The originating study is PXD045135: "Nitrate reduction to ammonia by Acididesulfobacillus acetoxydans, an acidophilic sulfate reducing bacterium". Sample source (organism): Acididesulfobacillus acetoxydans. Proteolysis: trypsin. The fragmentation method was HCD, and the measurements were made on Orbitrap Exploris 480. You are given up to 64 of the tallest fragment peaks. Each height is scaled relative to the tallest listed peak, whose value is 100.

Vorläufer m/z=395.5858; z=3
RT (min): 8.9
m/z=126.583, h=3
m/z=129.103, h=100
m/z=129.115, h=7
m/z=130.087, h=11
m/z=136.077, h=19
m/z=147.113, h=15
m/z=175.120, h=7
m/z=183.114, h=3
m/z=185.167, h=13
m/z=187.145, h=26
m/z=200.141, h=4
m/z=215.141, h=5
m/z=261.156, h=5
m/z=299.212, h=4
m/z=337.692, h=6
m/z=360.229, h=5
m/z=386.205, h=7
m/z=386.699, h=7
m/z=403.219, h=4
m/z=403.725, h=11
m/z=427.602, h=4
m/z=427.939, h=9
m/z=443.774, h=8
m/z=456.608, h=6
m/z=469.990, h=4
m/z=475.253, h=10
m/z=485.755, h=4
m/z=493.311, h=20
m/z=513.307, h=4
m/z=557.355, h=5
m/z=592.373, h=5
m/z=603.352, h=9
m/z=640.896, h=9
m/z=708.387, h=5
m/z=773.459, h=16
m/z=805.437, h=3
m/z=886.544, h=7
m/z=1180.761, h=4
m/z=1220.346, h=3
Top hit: AKVLGIKDVNK, 0.99
Modified residues: none; Monoisotopic mass: 1183.7289 Da; Precursor mass error: +5.7 ppm; Intensity explained: 56%; Cleavages seen: 9 of 10; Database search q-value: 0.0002; From protein: Fructose-1,6-bisphosphatase (DEACI_0376, A0A8S0W6D3); Location: 243-253; Taxon: Acididesulfobacillus acetoxydans; Residues the ladder does not order: G5-I6
Fragment annotation:
  129.10 y1-H2O
  493.31 y9(2+)
  773.46 y7
  147.11 y1
  130.09 y1-NH3
  475.25 y4
  603.35 y5
  443.77 y8(2+)
  886.54 y8
  557.36 y10(2+)
  360.23 y3
  261.16 y2
  200.14 b2
  299.21 b3
  183.11 b2-NH3